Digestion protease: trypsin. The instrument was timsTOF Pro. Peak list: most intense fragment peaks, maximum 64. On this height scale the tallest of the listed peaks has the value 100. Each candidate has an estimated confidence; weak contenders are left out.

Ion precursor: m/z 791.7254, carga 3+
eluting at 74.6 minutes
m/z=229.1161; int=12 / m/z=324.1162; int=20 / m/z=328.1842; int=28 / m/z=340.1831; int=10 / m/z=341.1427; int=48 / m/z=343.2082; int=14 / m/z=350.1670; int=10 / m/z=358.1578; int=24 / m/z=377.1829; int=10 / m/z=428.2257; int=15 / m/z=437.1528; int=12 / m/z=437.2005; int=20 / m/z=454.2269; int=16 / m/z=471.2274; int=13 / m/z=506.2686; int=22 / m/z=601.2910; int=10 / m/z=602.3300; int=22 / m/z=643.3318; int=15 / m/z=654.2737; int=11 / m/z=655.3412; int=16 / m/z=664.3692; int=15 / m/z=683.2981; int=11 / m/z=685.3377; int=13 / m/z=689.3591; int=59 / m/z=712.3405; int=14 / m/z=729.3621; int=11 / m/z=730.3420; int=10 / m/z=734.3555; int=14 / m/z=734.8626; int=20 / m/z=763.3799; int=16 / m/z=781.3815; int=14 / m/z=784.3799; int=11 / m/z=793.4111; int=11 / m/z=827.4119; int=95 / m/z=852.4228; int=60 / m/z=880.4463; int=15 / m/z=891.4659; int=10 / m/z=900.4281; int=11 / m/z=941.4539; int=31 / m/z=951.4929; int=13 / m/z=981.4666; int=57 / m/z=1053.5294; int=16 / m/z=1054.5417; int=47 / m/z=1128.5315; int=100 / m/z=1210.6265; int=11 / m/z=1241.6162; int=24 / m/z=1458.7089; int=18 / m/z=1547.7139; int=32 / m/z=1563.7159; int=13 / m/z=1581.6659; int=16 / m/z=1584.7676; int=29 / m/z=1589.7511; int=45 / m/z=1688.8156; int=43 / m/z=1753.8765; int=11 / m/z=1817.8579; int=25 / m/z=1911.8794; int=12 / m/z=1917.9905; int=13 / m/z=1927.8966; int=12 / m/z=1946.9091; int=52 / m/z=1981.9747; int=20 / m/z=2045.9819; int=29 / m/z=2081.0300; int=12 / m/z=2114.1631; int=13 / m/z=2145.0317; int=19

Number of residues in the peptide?
The peptide has 21 residues.

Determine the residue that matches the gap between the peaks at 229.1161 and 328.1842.
The match is valine (V): gap 99.0681, residue mass 99.0684.

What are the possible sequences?
EVVVEEVMM(ox)TGVLNPSHYPAR
How sure: 90%
Alternative assignments: EVVVEEVM(ox)MTGVLNPSHYPAR 5%
These differ only in where the modification sits.

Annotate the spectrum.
{"229.1161": "b2", "328.1842": "b3", "343.2082": "y3", "358.1578": "internal-VEE", "437.1528": "internal-MM(ox)TG", "471.2274": "y8++", "506.2686": "y4", "643.3318": "y5", "685.3377": "b6", "712.3405": "y6-H2O", "827.4119": "y7", "900.4281": "y16-H2O++", "941.4539": "y8", "1054.5417": "y9", "1210.6265": "y11", "1458.7089": "y13", "1589.7511": "y14", "1688.8156": "y15", "1817.8579": "y16", "1946.9091": "y17", "1981.9747": "y18-CH4SO", "2045.9819": "y18", "2081.0300": "y19-CH4SO", "2145.0317": "y19"}

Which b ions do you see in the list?
b2, b3 and b6.

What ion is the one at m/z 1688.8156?
The signal at m/z 1688.8156 is annotated y15: the last 15 residues (VMMTGVLNPSHYPAR), charge 1+.

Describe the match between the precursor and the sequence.
The expected m/z is 791.7241, making the error +1.6 ppm.

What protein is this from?
Cystatin LXN-type domain-containing protein (A0A8C7VQQ8, Oncorhynchus mykiss), residues 54 to 74.